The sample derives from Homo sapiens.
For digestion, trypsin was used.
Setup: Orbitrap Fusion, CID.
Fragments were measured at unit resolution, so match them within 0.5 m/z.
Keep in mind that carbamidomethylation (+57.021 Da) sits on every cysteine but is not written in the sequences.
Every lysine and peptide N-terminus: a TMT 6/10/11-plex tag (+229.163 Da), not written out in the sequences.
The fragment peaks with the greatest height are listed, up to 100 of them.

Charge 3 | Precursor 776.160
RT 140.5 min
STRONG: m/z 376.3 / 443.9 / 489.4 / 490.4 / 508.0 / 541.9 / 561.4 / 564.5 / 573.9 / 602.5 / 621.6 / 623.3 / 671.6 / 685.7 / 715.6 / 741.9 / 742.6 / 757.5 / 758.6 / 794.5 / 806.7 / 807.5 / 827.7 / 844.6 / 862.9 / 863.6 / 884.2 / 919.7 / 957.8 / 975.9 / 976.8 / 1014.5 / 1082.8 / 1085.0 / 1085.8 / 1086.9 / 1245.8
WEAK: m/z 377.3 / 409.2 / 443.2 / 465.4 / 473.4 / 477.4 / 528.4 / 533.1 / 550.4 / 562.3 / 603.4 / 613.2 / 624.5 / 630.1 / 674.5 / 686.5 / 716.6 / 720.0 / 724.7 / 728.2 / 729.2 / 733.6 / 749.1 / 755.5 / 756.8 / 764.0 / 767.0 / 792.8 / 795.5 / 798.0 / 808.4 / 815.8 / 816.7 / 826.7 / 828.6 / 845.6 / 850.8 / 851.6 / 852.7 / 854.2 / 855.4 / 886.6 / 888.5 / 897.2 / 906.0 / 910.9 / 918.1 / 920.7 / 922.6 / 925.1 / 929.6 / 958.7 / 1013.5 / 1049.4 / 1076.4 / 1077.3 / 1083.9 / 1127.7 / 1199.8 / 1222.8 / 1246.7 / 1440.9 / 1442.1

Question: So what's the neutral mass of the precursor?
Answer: 2325.458 Da, found by subtracting 1.00728 from the m/z and multiplying the difference by 3.

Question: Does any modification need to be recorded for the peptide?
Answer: No, nothing to report.

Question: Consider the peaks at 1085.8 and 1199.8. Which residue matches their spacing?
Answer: The step is 114.0; asparagine (N) has residue mass 114.0 and matches it.

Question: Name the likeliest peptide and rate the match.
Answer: ALKDQINQLELLLK
How sure: firm, 99%

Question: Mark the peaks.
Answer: 376.3 -> y1; 377.3 -> y1 iso1; 443.9 -> b4^2+; 489.4 -> y2; 508.0 -> b5^2+; 564.5 -> b6^2+; 602.5 -> y3; 603.4 -> y3 iso1; 621.6 -> b7^2+; 685.7 -> b8^2+; 715.6 -> y4; 716.6 -> y4 iso1; 741.9 -> b9^2+; 806.7 -> b10^2+; 826.7 -> y5-H2O; 844.6 -> y5; 845.6 -> y5 iso1; 862.9 -> b11^2+; 886.6 -> b4; 919.7 -> b12^2+; 957.8 -> y6; 958.7 -> y6 iso1; 1085.8 -> y7; 1086.9 -> y7 iso1; 1127.7 -> b6; 1199.8 -> y8; 1440.9 -> y10; 1442.1 -> y10 iso1

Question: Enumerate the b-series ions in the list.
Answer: b4, b5, b6, b7, b8, b9, b10, b11 and b12.